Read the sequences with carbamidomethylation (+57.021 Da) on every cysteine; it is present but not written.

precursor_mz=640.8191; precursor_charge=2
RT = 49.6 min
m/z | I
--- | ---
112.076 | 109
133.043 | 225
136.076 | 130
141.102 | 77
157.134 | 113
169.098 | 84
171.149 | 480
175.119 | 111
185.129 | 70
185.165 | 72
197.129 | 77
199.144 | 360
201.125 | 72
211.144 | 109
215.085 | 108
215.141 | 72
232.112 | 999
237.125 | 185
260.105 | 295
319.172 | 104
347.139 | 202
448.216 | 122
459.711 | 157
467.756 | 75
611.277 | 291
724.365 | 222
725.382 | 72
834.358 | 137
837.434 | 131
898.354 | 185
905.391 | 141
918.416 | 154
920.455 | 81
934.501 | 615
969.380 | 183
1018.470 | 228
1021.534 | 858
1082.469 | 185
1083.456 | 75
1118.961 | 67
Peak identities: 133.043: a_1 | 136.076: immonium Y | 175.119: y_1 | 211.144: internal PL | 232.112: a_2 | 260.105: b_2 | 319.172: y_3 | 347.139: b_3 | 448.216: y_4 | 467.756: y_8(2+) | 611.277: y_5 | 724.365: y_6 | 837.434: y_7 | 934.501: y_8 | 1021.534: y_9
Best hit: CVSPLLYESGR
Conf.: confident, 99%
Mods: only the fixed ones; Formula: C55H89N15O18S; Error: +0.4 ppm; Share of listed intensity explained: 56%; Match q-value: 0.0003; Protein match: Sushi domain-containing protein 2 (SUSD2, Q9UGT4); Protein positions: 115-125; Protein's organism: Homo sapiens; Termini: one end was not made by the enzyme; Order not fixed by the main ion series: C1-V2, S9-G10

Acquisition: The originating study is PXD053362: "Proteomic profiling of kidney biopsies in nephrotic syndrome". The sample was sourced from Homo sapiens. Conditions of this sample: material: laser-microdissected kidney biopsy tissue (FFPE); clinical group: idiopathic nephrotic syndrome. enzyme=trypsin. The peptide ions were fragmented by HCD; the mass spectrometer was Orbitrap Exploris 480.